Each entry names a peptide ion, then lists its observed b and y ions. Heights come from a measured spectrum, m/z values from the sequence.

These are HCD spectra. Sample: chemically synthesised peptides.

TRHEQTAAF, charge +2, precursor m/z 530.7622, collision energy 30
    166.086,310 = y1
    237.123,270 = y2
    258.156,40 = b2
    308.160,20 = y3
    326.662,220 = b5(2+)
    377.186,629 = b6(2+)
    395.215,40 = b3
    412.704,999 = b7(2+)
    448.223,649 = b8(2+)
    524.258,120 = b4
    652.316,130 = b5
    753.364,90 = b6
    803.368,30 = y7
    824.401,290 = b7
    895.438,210 = b8

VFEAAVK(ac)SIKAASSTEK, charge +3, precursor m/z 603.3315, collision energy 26
    147.113,10 = y1
    247.144,170 = b2
    376.187,40 = b3
    447.224,20 = b4
    511.280,20 = y10(2+)
    518.261,10 = b5
    596.333,50 = y11(2+)
    622.304,10 = y6
    645.867,90 = y12(2+)
    681.385,180 = y13(2+)
    693.341,20 = y7
    716.904,380 = y14(2+)
    781.425,999 = y15(2+)
    821.436,20 = y8
    854.959,270 = y16(2+)
    1021.552,20 = y10
    1191.658,10 = y11

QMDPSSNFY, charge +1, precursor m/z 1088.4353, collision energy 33
    260.106,244 = b2
    329.150,436 = y2
    375.133,521 = b3
    559.218,96 = b5
    646.250,149 = b6
    714.309,999 = y6
    760.293,149 = b7
    907.361,117 = b8